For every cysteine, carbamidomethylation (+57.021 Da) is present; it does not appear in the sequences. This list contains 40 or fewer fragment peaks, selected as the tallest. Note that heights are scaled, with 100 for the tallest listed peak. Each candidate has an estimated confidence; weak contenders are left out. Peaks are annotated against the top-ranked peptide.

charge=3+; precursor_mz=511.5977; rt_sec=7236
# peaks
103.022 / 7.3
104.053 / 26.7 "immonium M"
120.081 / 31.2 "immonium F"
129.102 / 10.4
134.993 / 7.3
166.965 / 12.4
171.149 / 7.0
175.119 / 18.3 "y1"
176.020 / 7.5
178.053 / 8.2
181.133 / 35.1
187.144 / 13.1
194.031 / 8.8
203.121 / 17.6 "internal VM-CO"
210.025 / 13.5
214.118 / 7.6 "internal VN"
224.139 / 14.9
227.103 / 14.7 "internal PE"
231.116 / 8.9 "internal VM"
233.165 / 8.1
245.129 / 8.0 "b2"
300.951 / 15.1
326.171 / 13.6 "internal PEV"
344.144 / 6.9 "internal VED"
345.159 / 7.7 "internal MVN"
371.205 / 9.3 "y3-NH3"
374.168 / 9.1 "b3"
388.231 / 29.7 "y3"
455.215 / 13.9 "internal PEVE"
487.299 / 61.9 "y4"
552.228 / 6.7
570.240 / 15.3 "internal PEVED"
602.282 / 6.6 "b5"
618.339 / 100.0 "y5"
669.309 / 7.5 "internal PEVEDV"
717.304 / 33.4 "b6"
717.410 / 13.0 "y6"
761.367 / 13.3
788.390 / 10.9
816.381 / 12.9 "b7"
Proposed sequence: FPEVEDVVMVNVR [0.99]
PTMs: none; Chemical formula: C68H109N17O21S; Precursor mass error: +0.5 ppm; Intensity explained: 70%; Backbone bonds with an ion: 9 of 12; Protein's organism: Homo sapiens; Measured neutral mass: 1531.771 Da

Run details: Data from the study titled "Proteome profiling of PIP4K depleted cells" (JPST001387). Sample organism: Homo sapiens. Experimental condition: strain: U2OS; material: cells. Protein digestion was performed with trypsin. The experiment used Q Exactive as its mass spectrometer.